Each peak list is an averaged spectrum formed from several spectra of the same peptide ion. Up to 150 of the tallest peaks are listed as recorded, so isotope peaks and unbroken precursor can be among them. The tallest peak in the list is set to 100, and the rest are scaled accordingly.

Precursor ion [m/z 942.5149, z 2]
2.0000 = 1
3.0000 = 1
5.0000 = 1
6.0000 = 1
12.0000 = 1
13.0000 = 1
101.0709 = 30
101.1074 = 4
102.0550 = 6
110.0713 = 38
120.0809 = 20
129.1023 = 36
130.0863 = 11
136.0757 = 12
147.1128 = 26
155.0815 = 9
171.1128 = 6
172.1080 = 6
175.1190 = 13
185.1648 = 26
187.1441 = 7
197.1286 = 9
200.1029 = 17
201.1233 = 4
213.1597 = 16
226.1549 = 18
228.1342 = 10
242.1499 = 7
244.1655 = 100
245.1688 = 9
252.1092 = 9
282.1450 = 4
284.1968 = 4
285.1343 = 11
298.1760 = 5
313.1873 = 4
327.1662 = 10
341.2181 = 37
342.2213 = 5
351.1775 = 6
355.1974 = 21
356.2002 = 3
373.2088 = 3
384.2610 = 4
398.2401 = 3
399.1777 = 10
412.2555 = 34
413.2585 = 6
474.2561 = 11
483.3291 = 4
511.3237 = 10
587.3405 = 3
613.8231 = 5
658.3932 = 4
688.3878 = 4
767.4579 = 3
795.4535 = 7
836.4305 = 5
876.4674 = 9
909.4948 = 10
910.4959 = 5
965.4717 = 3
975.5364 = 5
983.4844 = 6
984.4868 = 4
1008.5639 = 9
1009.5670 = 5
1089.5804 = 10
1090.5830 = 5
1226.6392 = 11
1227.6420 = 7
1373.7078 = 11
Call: LVQAVFHNVSTTITEPK, 0.99
Monoisotopic mass: 1883.0153 Da
Source protein: Type I restriction enzyme EcoKI methylase subunit (hsdM, P08957)
Taxon: Escherichia coli
Order not fixed by the main ion series: L1-V2, S10-T11
Fragment matches: y2 (244.1655), Imm-H (110.0713), b3 (341.2181), y1-H2O (129.1023), b4 (412.2555), Imm-Q (101.0709), a2 (185.1648), y1 (147.1128), y3-H2O (355.1974), Imm-F (120.0809), y2-H2O (226.1549), int. QA (200.1029), b2 (213.1597), y4 (474.2561), int. FH (285.1343), y11 (1226.6392), y12 (1373.7078), y1-NH3 (130.0863), int. FHN (399.1777), int. VQ (228.1342), b8 (909.4948), y10 (1089.5804), b5 (511.3237), b9 (1008.5639), int. HN (252.1092), y2 M+1 (245.1688), y8 (876.4674), b7 (795.4535), y11 M+1 (1227.6420), int. QA-CO (172.1080), Imm-E (102.0550), int. AV (171.1128), int. HNV (351.1775), b4 M+1 (413.2585), b3 M+1 (342.2213), y9 (975.5364), b8 M+1 (910.4959), y10 M+1 (1090.5830), b9 M+1 (1009.5670), y11²⁺ (613.8231), Imm-K (101.1074), y6 (688.3878), a4 (384.2610), a5 (483.3291), b6 (658.3932), y3 (373.2088), y5 (587.3405), int. VQAV (398.2401), y3-H2O M+1 (356.2002), a7 (767.4579)

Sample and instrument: Sample origin: Escherichia coli. Fragmentation | HCD.